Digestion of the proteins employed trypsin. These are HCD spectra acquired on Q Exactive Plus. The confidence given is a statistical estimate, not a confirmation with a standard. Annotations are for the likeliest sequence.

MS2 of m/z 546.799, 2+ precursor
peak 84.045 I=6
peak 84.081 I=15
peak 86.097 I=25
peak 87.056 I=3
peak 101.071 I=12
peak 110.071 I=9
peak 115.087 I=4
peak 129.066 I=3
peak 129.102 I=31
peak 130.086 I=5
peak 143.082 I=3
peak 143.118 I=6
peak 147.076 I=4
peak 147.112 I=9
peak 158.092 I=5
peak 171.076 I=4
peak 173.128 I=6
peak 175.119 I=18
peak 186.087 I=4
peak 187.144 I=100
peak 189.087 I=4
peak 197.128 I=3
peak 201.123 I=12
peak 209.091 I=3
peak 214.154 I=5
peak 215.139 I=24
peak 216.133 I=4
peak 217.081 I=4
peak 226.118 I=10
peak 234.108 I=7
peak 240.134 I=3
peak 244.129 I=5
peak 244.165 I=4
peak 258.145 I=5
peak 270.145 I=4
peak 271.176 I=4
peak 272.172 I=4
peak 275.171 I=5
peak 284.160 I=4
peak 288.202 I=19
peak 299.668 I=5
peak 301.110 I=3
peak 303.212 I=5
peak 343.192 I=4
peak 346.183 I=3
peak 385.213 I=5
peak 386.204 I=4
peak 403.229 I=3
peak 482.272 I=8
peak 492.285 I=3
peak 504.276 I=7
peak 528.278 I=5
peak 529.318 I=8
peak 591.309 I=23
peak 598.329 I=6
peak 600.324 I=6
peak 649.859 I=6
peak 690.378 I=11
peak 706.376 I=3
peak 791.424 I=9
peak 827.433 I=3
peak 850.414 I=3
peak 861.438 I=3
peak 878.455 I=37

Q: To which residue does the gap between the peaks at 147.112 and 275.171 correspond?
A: Observed difference: 128.059. Matching residue: glutamine (Q). Residue mass: 128.059.

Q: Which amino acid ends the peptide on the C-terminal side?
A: K = lysine.

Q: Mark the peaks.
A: 84.045: imm(Q-NH3); 84.081: imm(K-NH3); 86.097: imm(L/I); 101.071: imm(Q); 129.102: y1-H2O; 130.086: y1-NH3; 147.112: y1; 171.076: internal ST-H2O; 173.128: internal LS-CO; 187.144: a2; 189.087: internal ST; 197.128: b2-H2O; 201.123: internal LS; 215.139: b2; 258.145: y2-NH3; 275.171: y2; 284.160: b3-H2O; 386.204: y3-NH3; 403.229: y3; 504.276: y4; 591.309: y5; 791.424: y7; 878.455: y8

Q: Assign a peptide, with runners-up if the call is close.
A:
- TLSTVSTQQK	99%